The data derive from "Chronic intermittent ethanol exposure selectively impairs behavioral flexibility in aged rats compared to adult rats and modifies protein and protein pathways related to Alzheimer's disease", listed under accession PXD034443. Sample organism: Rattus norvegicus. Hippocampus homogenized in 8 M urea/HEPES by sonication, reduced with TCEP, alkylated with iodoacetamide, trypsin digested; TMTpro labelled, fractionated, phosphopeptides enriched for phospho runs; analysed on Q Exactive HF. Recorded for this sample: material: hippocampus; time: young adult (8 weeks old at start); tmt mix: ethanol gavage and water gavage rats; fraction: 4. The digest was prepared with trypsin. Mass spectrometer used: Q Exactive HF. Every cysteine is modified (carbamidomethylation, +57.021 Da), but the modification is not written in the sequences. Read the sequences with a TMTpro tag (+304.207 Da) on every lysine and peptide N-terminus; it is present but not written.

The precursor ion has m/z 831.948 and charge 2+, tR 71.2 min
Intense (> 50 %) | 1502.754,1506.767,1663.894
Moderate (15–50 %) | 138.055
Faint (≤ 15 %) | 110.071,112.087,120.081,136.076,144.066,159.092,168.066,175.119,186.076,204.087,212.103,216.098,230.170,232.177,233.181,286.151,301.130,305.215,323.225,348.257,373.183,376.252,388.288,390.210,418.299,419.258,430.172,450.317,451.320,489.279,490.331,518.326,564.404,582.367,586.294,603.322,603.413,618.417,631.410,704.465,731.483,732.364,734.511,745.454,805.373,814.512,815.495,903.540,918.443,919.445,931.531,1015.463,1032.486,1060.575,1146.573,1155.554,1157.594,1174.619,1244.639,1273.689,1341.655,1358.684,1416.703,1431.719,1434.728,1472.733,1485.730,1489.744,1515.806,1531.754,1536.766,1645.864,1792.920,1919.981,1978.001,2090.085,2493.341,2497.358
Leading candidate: NVINWENVSQR (secure, 99%)
PTMs: only the fixed ones; Formula: C66[13C]7H116N20[15N]2O22; Calculated monoisotopic mass: 1661.8810 Da; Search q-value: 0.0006; Protein's organism: Rattus norvegicus; Termini: one end was not made by the enzyme; Order not fixed by the main ion series: S9-Q10
Fragment annotation: y1 (175.119) | y3 (390.210) | y4 (489.279) | y5 (603.322) | y6 (732.364) | y7 (918.443) | y8 (1032.486) | y10 (1244.639) | b1 (419.258) | b2 (518.326) | b3 (631.410) | b4 (745.454) | b5 (931.531) | b6 (1060.575) | b7 (1174.619) | b8 (1273.689) | y2-17 (286.151) | y3-17 (373.183) | y5-17 (586.294) | y8-17 (1015.463) | b7-17 (1157.594) | a2 (490.331) | a3 (603.413) | a5 (903.540) | immonium R-17 (112.087) | immonium W (159.092) | cleaved tag (305.215)